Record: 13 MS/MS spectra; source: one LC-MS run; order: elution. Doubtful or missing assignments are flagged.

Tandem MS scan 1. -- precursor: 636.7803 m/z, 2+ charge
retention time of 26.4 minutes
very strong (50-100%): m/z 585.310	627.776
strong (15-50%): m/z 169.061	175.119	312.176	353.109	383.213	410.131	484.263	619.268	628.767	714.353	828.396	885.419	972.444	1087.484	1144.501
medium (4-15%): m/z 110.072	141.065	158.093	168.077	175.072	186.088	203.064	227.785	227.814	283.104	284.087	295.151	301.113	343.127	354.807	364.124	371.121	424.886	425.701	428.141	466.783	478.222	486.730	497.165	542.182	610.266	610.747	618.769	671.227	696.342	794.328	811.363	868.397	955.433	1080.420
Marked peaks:
110.07: imm H
158.09: a2
168.08: b2-H2O
169.06: b2-NH3
175.12: y1
186.09: b2
283.10: b3-H2O
284.09: b3-NH3
295.15: y2-NH3
301.11: b3
312.18: y2
371.12: b4-NH3
383.21: y3
428.14: b5-NH3
478.22: y9-NH3 2+
484.26: y4
486.73: y9 2+
542.18: b6-NH3
585.31: y5
627.78: precursor-H2O 2+
671.23: b7-NH3
696.34: y6-H2O
714.35: y6
811.36: y7-NH3
828.40: y7
868.40: y8-NH3
885.42: y8
955.43: y9-NH3
972.44: y9
1080.42: b11-H2O
1087.48: y10
1144.50: y11
Proposed peptide: QGDSGNETTAHR
Confidence in the match: 0.99
Other candidates: none found
Mods: none | Precursor error: -2.4 ppm | Share of listed intensity explained: 78% | Organism: Mus musculus

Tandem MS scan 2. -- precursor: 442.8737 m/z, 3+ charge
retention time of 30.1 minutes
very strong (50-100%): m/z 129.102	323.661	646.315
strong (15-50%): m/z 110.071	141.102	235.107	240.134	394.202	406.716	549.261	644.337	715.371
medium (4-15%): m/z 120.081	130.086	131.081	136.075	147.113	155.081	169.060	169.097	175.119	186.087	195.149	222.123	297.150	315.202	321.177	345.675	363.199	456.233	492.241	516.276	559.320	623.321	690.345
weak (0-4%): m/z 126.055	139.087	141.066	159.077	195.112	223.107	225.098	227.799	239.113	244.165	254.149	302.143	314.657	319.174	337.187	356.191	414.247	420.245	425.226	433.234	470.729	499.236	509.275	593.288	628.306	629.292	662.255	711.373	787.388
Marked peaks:
110.07: imm H
129.10: y1-H2O
130.09: y1-NH3
147.11: y1
169.06: b2-NH3
186.09: b2
319.17: y6-NH3 2+
321.18: y3
356.19: y7 2+
420.25: y4
470.73: y10 2+
499.24: y11 2+
711.37: y7
Proposed peptide: ANSGGGGDGPHVSSK
Confidence in the match: 0.90
Other candidates: none found
Mods: none | Precursor error: +2.5 ppm | Share of listed intensity explained: 22% | Organism: Mus musculus

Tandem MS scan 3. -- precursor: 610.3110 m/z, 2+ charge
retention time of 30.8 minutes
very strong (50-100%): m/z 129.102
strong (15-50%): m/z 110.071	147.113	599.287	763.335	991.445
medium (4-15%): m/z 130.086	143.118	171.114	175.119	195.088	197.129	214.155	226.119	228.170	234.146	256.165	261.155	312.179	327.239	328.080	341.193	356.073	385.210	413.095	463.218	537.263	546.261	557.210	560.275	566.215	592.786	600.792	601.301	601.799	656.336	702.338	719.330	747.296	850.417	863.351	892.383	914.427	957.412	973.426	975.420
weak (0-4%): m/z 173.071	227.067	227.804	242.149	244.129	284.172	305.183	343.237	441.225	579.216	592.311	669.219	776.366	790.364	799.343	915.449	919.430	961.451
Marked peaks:
110.07: imm H
129.10: y1-H2O
130.09: y1-NH3
147.11: y1
214.16: a2
242.15: b2
284.17: y2
341.19: y3
537.26: b10 2+
601.80: precursor-NH3 2+
656.34: y6
776.37: y7-NH3
850.42: y8
919.43: b9-NH3
961.45: y9-NH3
Proposed peptide: QLQGHTVDGHK
Confidence in the match: 0.99
Other candidates: none found
Mods: none | Precursor error: -2.5 ppm | Share of listed intensity explained: 38% | Organism: Mus musculus

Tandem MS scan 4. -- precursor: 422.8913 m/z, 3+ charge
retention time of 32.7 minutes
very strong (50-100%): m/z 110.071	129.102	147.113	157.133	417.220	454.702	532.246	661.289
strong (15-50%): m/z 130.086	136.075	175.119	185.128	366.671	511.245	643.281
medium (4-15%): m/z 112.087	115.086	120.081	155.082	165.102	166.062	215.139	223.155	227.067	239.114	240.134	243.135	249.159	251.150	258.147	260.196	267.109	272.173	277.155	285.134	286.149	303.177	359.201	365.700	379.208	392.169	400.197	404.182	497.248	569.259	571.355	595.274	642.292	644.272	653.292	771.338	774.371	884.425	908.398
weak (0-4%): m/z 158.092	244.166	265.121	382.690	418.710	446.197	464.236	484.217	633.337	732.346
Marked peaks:
110.07: imm H
112.09: imm R-NH3
129.10: y1-H2O
130.09: y1-NH3
147.11: y1
239.11: a2
267.11: b2
400.20: int. RQD
454.70: b7 2+
511.25: b8 2+
908.40: b7
Proposed peptide: HEQNRQDLVK
Confidence in the match: 0.90
Other candidates: none found
Mods: none | Precursor error: +3.5 ppm | Share of listed intensity explained: 36% | Organism: Mus musculus

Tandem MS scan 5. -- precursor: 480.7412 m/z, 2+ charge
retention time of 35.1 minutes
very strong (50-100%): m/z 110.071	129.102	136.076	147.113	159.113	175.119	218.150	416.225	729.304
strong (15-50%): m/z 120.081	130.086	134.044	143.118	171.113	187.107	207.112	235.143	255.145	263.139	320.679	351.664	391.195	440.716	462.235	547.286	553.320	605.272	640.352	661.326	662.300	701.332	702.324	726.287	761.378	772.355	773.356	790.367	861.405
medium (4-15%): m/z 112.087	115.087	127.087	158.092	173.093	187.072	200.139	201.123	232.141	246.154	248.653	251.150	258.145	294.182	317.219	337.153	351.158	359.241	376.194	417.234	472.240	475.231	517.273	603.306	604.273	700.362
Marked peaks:
112.09: imm R-NH3
143.12: a2
158.09: y1-NH3
171.11: b2
175.12: y1
391.20: y3
547.29: y5
661.33: y6
772.36: y7-H2O
790.37: y7
861.41: y8
Proposed peptide: VAENGVSER
Confidence in the match: 0.99
Other candidates: none found
Mods: none | Precursor error: +0.6 ppm | Share of listed intensity explained: 19% | Organism: Mus musculus

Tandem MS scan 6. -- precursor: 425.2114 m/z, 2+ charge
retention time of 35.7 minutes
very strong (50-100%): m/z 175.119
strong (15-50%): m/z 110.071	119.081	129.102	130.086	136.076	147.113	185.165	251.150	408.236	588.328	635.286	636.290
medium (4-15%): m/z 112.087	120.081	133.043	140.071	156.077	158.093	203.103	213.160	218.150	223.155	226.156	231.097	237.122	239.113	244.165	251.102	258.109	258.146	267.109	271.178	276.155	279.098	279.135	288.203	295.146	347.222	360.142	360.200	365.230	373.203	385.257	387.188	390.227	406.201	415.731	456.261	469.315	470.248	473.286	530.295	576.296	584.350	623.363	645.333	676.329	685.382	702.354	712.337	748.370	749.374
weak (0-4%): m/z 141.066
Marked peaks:
129.10: y1-H2O
130.09: y1-NH3
133.04: imm C(cam)
147.11: y1
218.15: y2
588.33: y6
748.37: y7
Proposed peptide: TC[Carbamidomethyl]GEAIAK
Confidence in the match: 0.90
Other candidates: none found
Mods: carbamidomethylation on C2 | Precursor error: +2.4 ppm | Share of listed intensity explained: 16% | Organism: Mus musculus
Looks chimeric with: M[Oxidation]GGDIANR, charge 2, m/z 425.20; its peaks: y1 175.12, y3 360.20, y4 473.29, y6 645.33, y7 702.35

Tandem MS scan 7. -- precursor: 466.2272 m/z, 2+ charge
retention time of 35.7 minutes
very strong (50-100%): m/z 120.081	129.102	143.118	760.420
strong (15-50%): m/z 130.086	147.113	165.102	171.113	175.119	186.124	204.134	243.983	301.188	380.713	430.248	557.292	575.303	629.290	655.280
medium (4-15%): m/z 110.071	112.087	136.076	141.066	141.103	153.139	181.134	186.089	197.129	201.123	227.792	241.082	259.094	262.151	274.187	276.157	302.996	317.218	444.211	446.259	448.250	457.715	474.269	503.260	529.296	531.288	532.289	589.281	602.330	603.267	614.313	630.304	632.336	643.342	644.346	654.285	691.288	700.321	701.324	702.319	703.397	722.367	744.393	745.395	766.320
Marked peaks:
112.09: imm R-NH3
175.12: y1
241.08: b2-H2O
259.09: b2
457.72: precursor-NH3 2+
503.26: y5
602.33: y6
Proposed peptide: EEAVAEGAR
Confidence in the match: 0.70
Other candidates: EEALQADR, probability 0.15
Different peptides fit this precursor.

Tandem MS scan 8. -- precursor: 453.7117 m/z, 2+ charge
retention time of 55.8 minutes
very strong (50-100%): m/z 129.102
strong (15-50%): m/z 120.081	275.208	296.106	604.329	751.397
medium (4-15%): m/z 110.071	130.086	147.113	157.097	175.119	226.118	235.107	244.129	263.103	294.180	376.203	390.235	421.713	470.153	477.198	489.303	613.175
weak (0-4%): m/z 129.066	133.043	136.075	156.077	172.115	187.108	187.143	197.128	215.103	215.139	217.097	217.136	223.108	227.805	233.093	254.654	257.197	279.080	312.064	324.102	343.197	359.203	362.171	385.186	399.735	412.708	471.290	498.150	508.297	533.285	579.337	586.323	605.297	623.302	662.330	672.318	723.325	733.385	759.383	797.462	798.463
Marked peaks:
175.12: y1
217.10: a2
421.71: precursor-CH4SO 2+
533.29: y4
662.33: y5
759.38: y6
Proposed peptide: M[Oxidation]PEMNIR
Confidence in the match: 0.90
Other candidates: none found
Mods: oxidation on M1 | Precursor error: -1.2 ppm | Share of listed intensity explained: 6% | Organism: Mus musculus
Looks chimeric with: GVFDVDKK, charge 2, m/z 454.25; its peaks: y1 147.11, b2 157.10, y2 275.21, y3 390.24, y4 489.30, y5 604.33, y6 751.40

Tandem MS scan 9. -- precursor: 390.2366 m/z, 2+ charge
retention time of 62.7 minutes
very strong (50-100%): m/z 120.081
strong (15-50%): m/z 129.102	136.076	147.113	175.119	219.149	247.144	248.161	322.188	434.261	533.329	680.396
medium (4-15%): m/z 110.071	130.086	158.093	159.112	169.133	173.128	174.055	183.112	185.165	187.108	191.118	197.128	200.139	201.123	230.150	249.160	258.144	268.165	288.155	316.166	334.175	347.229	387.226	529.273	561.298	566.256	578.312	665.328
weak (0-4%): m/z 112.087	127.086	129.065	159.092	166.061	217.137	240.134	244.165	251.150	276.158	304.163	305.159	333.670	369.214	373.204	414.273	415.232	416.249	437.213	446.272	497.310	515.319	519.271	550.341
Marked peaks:
120.08: imm F
129.10: y1-H2O
130.09: y1-NH3
147.11: y1
159.11: int. VS-CO
173.13: int. VT-CO
183.11: int. VT-H2O
187.11: int. VS
201.12: int. VT
219.15: a2
230.15: y2-H2O
247.14: b2
248.16: y2
288.16: int. SVT
316.17: int. FVS-H2O
334.18: int. FVS
347.23: y3
387.23: int. VSVT
415.23: b4-H2O
416.25: y4-H2O
434.26: y4
515.32: y5-H2O
533.33: y5
680.40: y6
Proposed peptide: VFVSVTK
Confidence in the match: 0.99
Other candidates: none found
Mods: none | Precursor error: -0.3 ppm | Share of listed intensity explained: 64% | Organism: Mus musculus

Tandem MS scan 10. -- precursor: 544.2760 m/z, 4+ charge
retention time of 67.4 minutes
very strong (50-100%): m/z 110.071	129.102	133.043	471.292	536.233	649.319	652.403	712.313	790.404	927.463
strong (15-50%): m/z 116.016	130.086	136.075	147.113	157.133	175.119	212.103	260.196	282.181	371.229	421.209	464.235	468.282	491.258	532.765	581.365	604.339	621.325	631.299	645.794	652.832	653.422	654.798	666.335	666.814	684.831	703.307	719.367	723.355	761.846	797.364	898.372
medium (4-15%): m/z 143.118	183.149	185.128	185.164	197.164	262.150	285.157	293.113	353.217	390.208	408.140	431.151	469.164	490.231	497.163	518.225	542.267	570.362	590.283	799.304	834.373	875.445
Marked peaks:
110.07: imm H
157.13: int. LA-CO
175.12: y1
185.13: int. LA
262.15: y2
282.18: b5-H2O 2+
353.22: b3-H2O
371.23: b3
390.21: y3
464.24: y8 2+
468.28: b4
491.26: y4
497.16: int. DEDH
532.77: y9 2+
581.37: b5
590.28: y10 2+
604.34: y5
645.79: y11-H2O 2+
652.40: b6
654.80: y11 2+
703.31: y12-H2O 2+
712.31: y12 2+
719.37: y6
761.85: y13 2+
790.40: y7
797.36: y14 2+
927.46: y8
Proposed peptide: KLEPLAVDEDHHADLTQSR
Confidence in the match: 0.99
Other candidates: none found
Mods: none | Precursor error: -0.7 ppm | Share of listed intensity explained: 48% | Organism: Mus musculus
Looks chimeric with: KYEDIC[Carbamidomethyl]PSTHNM[Oxidation]DVPNIK, charge 4, m/z 545.00; its peaks: y1 147.11, y2 260.20, b3 421.21, y4 471.29, b4 536.23, y5 570.36, b5 649.32

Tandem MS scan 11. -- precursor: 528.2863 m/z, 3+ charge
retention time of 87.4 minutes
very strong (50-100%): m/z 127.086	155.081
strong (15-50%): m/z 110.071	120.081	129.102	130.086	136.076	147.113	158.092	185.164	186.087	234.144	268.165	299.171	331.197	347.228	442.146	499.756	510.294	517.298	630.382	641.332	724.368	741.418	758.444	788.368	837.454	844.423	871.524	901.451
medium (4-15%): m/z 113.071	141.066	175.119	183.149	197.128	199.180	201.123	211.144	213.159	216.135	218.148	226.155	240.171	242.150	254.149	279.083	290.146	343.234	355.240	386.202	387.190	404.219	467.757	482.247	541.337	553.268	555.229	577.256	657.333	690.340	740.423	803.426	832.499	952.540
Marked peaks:
110.07: imm H
120.08: imm F
129.10: y1-H2O
130.09: y1-NH3
147.11: y1
201.12: b2
218.15: y2
553.27: b10 2+
832.50: y8
952.54: y9-NH3
Proposed peptide: LSEHFHPSVALFAK
Confidence in the match: 0.90
Other candidates: none found
Mods: none | Precursor error: +4.2 ppm | Share of listed intensity explained: 18% | Organism: Mus musculus
Looks chimeric with: GPLM[Oxidation]MYISK, charge 2, m/z 528.27; its peaks: b2 155.08, y2 234.14, b3 268.17, y3 347.23, y4 510.29, y5 641.33, y6 788.37, y7 901.45

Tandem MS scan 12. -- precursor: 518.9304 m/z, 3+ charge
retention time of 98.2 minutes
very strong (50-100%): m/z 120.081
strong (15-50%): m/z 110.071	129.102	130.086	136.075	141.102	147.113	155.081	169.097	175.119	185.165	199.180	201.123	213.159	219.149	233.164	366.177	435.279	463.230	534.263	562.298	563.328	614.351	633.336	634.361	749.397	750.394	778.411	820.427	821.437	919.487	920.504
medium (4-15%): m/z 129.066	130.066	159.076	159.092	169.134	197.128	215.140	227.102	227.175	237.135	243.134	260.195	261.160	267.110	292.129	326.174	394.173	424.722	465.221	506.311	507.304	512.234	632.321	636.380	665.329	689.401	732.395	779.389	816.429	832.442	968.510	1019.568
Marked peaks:
129.10: y1-H2O
130.09: y1-NH3
141.10: a2
147.11: y1
159.09: imm W
169.10: b2
260.20: y2
512.23: b5
816.43: y7
Proposed peptide: APEVDVQGPEWSLK
Confidence in the match: 0.90
Other candidates: none found
Mods: none | Precursor error: -2.1 ppm | Share of listed intensity explained: 14% | Organism: Mus musculus
Looks chimeric with: APVEHVVADAGAFLR, charge 3, m/z 517.95; its peaks: y1 175.12, y4 506.31, b5 534.26, y5 563.33, b6 633.34, y7 749.40, y8 820.43

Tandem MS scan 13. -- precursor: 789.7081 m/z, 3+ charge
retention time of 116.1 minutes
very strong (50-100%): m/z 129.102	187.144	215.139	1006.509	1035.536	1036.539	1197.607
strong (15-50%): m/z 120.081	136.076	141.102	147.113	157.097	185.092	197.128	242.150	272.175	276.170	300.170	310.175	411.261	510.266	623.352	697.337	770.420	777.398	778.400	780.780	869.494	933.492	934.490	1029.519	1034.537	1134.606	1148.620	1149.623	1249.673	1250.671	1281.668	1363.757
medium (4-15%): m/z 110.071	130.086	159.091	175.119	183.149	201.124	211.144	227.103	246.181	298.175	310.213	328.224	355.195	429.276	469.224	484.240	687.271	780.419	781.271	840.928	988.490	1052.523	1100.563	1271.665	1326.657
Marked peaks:
120.08: imm F
157.10: a2
175.12: y1
185.09: b2
276.17: y2
298.18: b3
484.24: int. PEKE
510.27: y4
623.35: y5
687.27: b6
770.42: y6
840.93: y14 2+
869.49: y7
1029.52: y8
1100.56: y9
1197.61: y10
1326.66: y11
Proposed peptide: SPLNC[Carbamidomethyl]DPEKEPAC[Carbamidomethyl]VFLSFTR
Confidence in the match: 0.99
Other candidates: none found
Mods: carbamidomethylation on C5 and carbamidomethylation on C13 | Precursor error: -0.4 ppm | Share of listed intensity explained: 24% | Organism: Mus musculus

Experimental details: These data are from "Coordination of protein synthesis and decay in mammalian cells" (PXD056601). The material is from Mus musculus. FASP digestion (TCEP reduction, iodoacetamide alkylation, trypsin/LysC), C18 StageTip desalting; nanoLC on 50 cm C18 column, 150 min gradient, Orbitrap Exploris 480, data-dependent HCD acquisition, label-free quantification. enzyme=trypsin. These are HCD spectra acquired on Orbitrap Exploris 480.